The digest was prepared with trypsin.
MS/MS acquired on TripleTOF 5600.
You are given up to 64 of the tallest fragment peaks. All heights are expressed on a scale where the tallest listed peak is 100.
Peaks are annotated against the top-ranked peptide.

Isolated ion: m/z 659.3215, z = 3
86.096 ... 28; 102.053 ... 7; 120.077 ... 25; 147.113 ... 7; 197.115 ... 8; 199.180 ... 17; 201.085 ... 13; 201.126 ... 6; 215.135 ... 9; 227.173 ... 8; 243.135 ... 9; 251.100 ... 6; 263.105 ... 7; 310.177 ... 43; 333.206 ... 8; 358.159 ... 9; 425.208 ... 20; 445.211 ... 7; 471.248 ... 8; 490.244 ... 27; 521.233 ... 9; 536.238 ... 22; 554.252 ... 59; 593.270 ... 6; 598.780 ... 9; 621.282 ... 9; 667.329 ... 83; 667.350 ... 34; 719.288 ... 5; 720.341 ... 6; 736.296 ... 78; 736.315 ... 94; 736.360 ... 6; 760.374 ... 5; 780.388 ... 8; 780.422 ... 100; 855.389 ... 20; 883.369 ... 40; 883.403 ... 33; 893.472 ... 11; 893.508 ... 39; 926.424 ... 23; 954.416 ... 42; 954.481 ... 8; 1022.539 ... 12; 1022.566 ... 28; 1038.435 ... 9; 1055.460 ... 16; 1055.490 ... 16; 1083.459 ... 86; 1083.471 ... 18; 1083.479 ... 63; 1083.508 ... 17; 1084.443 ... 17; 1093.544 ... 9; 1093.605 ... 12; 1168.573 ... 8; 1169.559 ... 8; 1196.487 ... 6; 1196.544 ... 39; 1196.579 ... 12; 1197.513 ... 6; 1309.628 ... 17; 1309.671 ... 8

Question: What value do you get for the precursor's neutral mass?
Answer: Mass (neutral) 1974.943 Da, computed as (m/z − 1.00728) × 3.

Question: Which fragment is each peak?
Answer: y1 +K (147.113) | y2 +Y (310.177) | y3 +D (425.208) | y4 +E (554.252) | y5 +L (667.329) | y6 +L (780.422) | y7 +L (893.508) | y8 +E (1022.539) | b4 (490.244) | b5 +M (621.282) | b6 +D (736.315) | b7 +F (883.369) | b8 +A (954.416) | b9 +E (1083.459) | b10 +L (1196.544) | b10++ (598.780) | b11 +L (1309.628) | y4-H2O (536.238) | b6-NH3 (719.288) | a3 (333.206) | a7 (855.389) | a8 (926.424) | a9 (1055.460) | int. EL (243.135) | int. DF (263.105) | int. LLED (471.248) | imm. L/I (86.096)

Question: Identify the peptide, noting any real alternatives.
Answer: RGFEMDFAELLLEDYK
P(correct): 99%